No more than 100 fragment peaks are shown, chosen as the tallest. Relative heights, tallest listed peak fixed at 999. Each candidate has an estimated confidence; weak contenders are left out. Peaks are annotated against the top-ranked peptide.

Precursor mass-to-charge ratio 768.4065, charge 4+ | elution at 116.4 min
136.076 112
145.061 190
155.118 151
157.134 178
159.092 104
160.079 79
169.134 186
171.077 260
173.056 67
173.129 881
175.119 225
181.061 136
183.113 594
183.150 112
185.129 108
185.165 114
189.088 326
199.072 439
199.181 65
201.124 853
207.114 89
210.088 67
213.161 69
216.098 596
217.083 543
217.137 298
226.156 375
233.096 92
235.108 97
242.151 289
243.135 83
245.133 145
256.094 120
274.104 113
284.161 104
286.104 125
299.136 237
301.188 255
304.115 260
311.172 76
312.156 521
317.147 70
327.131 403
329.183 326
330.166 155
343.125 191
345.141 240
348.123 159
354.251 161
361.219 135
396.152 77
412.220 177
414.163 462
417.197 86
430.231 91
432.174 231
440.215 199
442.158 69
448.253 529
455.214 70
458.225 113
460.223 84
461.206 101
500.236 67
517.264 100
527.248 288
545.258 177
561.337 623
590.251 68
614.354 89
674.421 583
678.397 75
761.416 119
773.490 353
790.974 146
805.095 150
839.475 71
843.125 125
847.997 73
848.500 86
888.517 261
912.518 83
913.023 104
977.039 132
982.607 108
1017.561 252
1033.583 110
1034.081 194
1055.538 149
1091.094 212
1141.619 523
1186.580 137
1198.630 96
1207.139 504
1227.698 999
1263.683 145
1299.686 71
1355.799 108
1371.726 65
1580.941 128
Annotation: y1 +R = 175.119, y3 +SV = 361.219, y4 +S = 448.253, y5 +L = 561.337, y6 +L = 674.421, y7 +V = 773.490, y8 +D = 888.517, y9 +E = 1017.561, y11 +PI = 1227.698, y11^2 = 614.354, y12 +K = 1355.799, y12^2 = 678.397, y14 +PK = 1580.941, y14^2 = 790.974, y15^2 +N = 847.997, y16^2 +E = 912.518, y17^2 +E = 977.039, y18^2 +L = 1033.583, y19^2 +D = 1091.094, y20^2 +T = 1141.619, y20^3 = 761.416, y21^2 +M = 1207.139, y21^3 = 805.095, y22^2 +I = 1263.683, b2 +LS = 201.124, b3 +E = 330.166, b4 +S = 417.197, b6 +GA = 545.258, y15-NH3^2 = 839.475, y21-NH3^2 = 1198.630, b2-H2O = 183.113, b3-H2O = 312.156, b6-H2O = 527.248, a2 = 173.129, a6 = 517.264, SG internal = 145.061, AI-CO internal = 157.134, AI internal = 185.129, VL-CO internal = 185.165, SE-CO internal = 189.088, SE-H2O internal = 199.072, VL internal = 213.161, SGA internal = 216.098, SE internal = 217.083, IM-CO internal = 217.137, PK internal = 226.156, MT internal = 233.096, GAI internal = 242.151, LE internal = 243.135, IM internal = 245.133, ESG-H2O internal = 256.094, ESG internal = 274.104, SES-H2O internal = 286.104, SES internal = 304.115, SGAI internal = 329.183, ESGA internal = 345.141, MTD internal = 348.123, PKK internal = 354.251, PIED internal = 455.214, IMTD internal = 461.206, y15^2+i = 848.500, y16^2+i = 913.023, y18^2+i = 1034.081
Sequence: LSESGAIMTDLEENPKKPIEDVLLSSVR, 99%
Modifications: none; Chemical formula: C132H224N34O47S; Calculated mass: 3069.5904 Da; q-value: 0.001; Source protein: Phosducin-like protein 3 (PDCL3, Q9H2J4); Residues: 198-225; Species: Homo sapiens; Measured neutral mass: 3069.597 Da

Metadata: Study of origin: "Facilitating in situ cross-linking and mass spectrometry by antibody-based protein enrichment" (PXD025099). Taxonomy: Homo sapiens. Experimental condition: material: cells; treatment: in situ cross-linking with DSS; extract: anti-CCT antibody immunoprecipitation. The proteins underwent trypsin digestion. Acquisition details: instrument Q Exactive HF, fragmentation HCD.